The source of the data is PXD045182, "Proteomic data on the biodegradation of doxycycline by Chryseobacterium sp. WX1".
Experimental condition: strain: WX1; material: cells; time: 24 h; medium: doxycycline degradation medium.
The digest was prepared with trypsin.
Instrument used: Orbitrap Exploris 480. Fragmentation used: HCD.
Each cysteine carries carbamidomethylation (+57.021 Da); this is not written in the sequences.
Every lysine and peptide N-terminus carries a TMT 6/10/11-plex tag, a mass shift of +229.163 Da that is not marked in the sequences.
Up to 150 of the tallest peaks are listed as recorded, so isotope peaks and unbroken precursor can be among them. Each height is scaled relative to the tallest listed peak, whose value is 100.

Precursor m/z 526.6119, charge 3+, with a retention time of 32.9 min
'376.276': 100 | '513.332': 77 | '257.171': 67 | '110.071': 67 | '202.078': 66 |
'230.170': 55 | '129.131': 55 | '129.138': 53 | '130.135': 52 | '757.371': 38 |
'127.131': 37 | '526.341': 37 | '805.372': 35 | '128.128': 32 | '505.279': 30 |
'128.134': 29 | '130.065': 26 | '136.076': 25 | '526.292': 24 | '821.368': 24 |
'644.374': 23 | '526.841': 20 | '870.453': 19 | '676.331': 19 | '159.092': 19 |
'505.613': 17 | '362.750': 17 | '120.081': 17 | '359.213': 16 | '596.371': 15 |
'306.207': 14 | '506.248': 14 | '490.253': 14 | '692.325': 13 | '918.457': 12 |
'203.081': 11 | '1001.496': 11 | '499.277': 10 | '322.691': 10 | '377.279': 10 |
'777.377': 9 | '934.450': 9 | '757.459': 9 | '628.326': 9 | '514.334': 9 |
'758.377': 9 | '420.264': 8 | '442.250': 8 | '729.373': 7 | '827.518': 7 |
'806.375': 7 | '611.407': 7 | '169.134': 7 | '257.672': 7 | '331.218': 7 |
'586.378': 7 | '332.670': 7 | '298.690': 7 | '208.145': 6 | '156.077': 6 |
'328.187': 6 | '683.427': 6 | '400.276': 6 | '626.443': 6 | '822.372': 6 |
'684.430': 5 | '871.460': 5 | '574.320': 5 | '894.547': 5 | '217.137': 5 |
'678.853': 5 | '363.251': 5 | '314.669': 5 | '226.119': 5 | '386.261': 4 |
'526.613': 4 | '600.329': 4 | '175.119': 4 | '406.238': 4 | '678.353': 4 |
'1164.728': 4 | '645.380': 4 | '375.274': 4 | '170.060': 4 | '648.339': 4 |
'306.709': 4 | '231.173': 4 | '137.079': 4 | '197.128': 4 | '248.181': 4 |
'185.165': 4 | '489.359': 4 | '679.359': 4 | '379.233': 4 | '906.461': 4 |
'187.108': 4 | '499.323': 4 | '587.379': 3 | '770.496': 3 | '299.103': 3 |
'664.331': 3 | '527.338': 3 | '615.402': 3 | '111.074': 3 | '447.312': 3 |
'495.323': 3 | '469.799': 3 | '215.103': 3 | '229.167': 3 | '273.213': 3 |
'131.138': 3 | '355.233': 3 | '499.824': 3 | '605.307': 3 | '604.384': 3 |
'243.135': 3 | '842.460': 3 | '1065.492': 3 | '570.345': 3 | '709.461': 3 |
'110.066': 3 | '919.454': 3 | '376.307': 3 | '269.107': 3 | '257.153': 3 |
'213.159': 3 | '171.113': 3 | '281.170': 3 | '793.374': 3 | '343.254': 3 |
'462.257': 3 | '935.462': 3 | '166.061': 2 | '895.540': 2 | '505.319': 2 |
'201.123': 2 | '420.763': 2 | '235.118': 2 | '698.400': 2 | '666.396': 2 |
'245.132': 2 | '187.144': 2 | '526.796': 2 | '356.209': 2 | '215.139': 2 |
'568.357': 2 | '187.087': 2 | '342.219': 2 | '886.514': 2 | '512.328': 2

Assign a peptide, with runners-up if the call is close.
EM[+15.9949]WELMHK (near certain, 98%)

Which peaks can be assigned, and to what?
y1 376.276, y2 513.332, y2++ 257.171, imm H 110.071, whole tag 230.170, reporter 129.131, reporter 129.138, reporter 130.135, b4-CH4SO 757.371, reporter 127.131, reporter 128.128, precursor-CH4SO+++ 505.279, reporter 128.134, b4 821.368, y3 644.374, b5-CH4SO 870.453, imm W 159.092, precursor-CH4SO+++ isotope 505.613, b1 359.213, b2 506.248, b3 692.325, b6-CH4SO 1001.496, y3++ 322.691, y1 isotope 377.279, b5 934.450, y4 757.459, b3-CH4SO 628.326, y2 isotope 514.334, b4-CH4SO isotope 758.377, b2-CH4SO 442.250, y2++ isotope 257.672, a1 331.218, b4 isotope 822.372, b5-CH4SO isotope 871.460, int. LM-CO 217.137, precursor+++ 526.613, y3 isotope 645.380, whole tag isotope 231.173, y4++ 379.233, a5 906.461, a3 664.331, imm H isotope 111.074, y2-H2O 495.323, reporter 131.138, int. EL 243.135, b6 1065.492, int. MH 269.107, a4 793.374, b5 isotope 935.462, int. LM 245.132, int. EL-CO 215.139

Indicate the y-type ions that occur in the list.
y1, y2, y3 and y4.

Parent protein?
Phenylacetic acid degradation bifunctional protein PaaZ (paaZ, A0AAD0YY87, Chryseobacterium indologenes), residues 811 to 818 (shared; other genes: 3).